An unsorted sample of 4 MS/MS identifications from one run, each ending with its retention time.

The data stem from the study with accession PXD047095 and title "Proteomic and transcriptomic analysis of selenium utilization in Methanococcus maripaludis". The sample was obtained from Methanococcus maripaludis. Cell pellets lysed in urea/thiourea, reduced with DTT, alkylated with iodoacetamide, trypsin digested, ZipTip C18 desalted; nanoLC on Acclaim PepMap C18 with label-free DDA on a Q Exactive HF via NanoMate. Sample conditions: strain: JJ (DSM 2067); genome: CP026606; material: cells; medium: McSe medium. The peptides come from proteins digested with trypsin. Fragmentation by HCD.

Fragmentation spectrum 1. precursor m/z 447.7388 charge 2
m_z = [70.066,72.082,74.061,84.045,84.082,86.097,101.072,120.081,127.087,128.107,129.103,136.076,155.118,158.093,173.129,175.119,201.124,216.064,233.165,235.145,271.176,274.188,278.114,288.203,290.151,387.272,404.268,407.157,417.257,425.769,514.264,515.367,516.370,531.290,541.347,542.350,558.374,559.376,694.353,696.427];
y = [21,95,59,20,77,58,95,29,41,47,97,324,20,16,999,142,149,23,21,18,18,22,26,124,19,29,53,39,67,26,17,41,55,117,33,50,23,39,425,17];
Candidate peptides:
1. TVYNELR (prob. 95%)
Peak assignments: imm(V) = 72.082; a1 = 74.061; imm(E-H2O) = 84.045; imm(L/I) = 86.097; imm(Y) = 136.076; y1-NH3 = 158.093; a2 = 173.129; y1 = 175.119; b2 = 201.124; y2-NH3 = 271.176; internal YN = 278.114; y2 = 288.203; internal YNE = 407.157; y4-NH3 = 514.264; y4 = 531.290; y5 = 694.353
Eluted at 32.8 min

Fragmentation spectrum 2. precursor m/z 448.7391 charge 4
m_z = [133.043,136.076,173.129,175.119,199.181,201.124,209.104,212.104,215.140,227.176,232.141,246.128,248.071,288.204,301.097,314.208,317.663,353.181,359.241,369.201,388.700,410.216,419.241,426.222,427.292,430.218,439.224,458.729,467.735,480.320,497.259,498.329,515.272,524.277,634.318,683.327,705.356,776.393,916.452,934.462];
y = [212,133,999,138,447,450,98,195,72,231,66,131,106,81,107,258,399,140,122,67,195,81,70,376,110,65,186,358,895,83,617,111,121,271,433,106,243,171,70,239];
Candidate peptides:
1. TVLLASC(+57.02)IGTAAHAGHGR (prob. 99%)
Peak assignments: imm(C(cam)) = 133.043; a2 = 173.129; y1 = 175.119; internal LL-CO = 199.181; b2 = 201.124; internal AH = 209.104; internal LL = 227.176; y2 = 232.141; internal SC(+57.02) = 248.071; b3 = 314.208; y6^2 = 317.663; y7^2 = 353.181; y3 = 369.201; y8^2 = 388.700; y4 = 426.222; b4 = 427.292; y9-H2O^2 = 430.218; y9^2 = 439.224; y10-H2O^2 = 458.729; y10^2 = 467.735; b5-H2O = 480.320; y5 = 497.259; b5 = 498.329; y11-H2O^2 = 515.272; y11^2 = 524.277; y6 = 634.318; y14^2 = 683.327; y7 = 705.356; y8 = 776.393; y10-H2O = 916.452; y10 = 934.462
Eluted at 51.7 min

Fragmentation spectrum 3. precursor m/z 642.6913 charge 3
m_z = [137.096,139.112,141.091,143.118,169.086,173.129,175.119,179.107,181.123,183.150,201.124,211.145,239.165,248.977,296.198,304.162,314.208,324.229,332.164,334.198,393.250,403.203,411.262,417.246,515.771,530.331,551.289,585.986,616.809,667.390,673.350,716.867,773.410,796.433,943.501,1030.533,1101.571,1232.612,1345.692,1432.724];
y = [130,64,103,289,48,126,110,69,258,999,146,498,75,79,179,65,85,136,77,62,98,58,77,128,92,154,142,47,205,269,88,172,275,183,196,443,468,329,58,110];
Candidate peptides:
1. GIPILSLMASFEHLIER (prob. 99%)
Peak assignments: a2 = 143.118; internal LS-CO = 173.129; y1 = 175.119; internal IP-CO = 183.150; internal LS = 201.124; internal IP = 211.145; internal ILS-H2O = 296.198; y2 = 304.162; internal ILS = 314.208; internal IPI = 324.229; internal SLM = 332.164; y5^2 = 334.198; internal SLMA = 403.203; internal PILS = 411.262; y3 = 417.246; y8^2 = 515.771; y4 = 530.331; y9^2 = 551.289; y15^3 = 585.986; y10^2 = 616.809; y5 = 667.390; y11^2 = 673.350; y12^2 = 716.867; y13^2 = 773.410; y6 = 796.433; y7 = 943.501; y8 = 1030.533; y9 = 1101.571; y10 = 1232.612; y11 = 1345.692; y12 = 1432.724
Eluted at 138.5 min

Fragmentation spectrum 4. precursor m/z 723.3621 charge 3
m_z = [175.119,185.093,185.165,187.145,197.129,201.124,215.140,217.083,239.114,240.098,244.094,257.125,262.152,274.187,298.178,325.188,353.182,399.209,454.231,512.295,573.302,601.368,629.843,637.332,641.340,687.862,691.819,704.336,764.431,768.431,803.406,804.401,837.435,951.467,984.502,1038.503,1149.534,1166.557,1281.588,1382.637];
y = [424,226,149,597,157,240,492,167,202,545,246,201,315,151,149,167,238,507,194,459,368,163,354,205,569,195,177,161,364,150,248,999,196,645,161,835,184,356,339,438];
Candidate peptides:
1. QQLTTTLTDQSFYEIHSR (prob. 99%)
Peak assignments: y1 = 175.119; internal LT-CO = 187.145; internal LT-H2O = 197.129; internal LT = 215.140; internal TD = 217.083; b2-H2O = 239.114; b2-NH3 = 240.098; internal DQ = 244.094; b2 = 257.125; y2 = 262.152; b3-NH3 = 353.182; y3 = 399.209; b4-NH3 = 454.231; y4 = 512.295; y5 = 641.340; y11^2 = 691.819; b7-H2O = 768.431; y6 = 804.401; y7 = 951.467; b9-H2O = 984.502; y8 = 1038.503; y9-NH3 = 1149.534; y9 = 1166.557; y10 = 1281.588; y11 = 1382.637
Eluted at 69.1 min